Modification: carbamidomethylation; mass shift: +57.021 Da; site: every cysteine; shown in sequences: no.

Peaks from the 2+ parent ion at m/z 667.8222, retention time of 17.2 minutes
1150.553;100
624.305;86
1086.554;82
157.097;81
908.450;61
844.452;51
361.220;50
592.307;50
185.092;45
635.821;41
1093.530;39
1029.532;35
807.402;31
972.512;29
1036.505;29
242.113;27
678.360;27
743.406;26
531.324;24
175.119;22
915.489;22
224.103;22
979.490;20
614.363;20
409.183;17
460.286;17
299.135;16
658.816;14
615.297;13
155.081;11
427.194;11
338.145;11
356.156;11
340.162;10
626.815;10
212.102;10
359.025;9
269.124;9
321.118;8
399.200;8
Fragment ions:
175.119: y(1) +R
361.220: y(3) +SV
460.286: y(4) +V
531.324: y(5) +A
678.360: y(6) +M[Oxidation]
807.402: y(7) +E
908.450: y(8) +T
979.490: y(9) +A
1036.505: y(10) +G
1093.530: y(11) +G
1150.553: y(12) +G
624.305: y(13)^2 +P
185.092: b(2) +SP
242.113: b(3) +G
299.135: b(4) +G
356.156: b(5) +G
427.194: b(6) +A
614.363: y(6)-CH4SO
743.406: y(7)-CH4SO
844.452: y(8)-CH4SO
915.489: y(9)-CH4SO
972.512: y(10)-CH4SO
1029.532: y(11)-CH4SO
1086.554: y(12)-CH4SO
592.307: y(13)-CH4SO^2
615.297: y(13)-H2O^2
224.103: b(3)-H2O
338.145: b(5)-H2O
409.183: b(6)-H2O
157.097: a(2)
399.200: a(6)
635.821: precursor-CH4SO^2
658.816: precursor-H2O^2
155.081: PG internal
212.102: PGG internal
269.124: PGGG internal
340.162: PGGGA internal
Possible identities:
* SPGGGATEM[Oxidation]AVSVR | 99%
PTMs: oxidation on M9 | Formula: C53H91N17O21S | Calculated monoisotopic mass: 1333.6296 Da | Share of listed intensity explained: 98% | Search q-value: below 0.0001 | From protein: T-complex protein 1 subunit gamma (SMACR_02519, A0A8S8ZL63) | Position in protein: 408-421 | Taxon: Sordaria macrospora | Cleavage: one end was not made by the enzyme | Order taken from the database: S12-V13

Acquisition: The sample was obtained from Sordaria macrospora. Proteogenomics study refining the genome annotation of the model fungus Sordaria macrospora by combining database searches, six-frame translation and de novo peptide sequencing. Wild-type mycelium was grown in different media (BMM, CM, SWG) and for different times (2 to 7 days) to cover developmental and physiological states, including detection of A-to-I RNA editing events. Experimental condition: strain: R19027 (wild type); genotype: wild type; genome: PRJNA391581; material: mycelium; time: 7 days; medium: BMM liquid medium; method: trypsin digestion, pH 8. Proteins were cut into peptides with trypsin.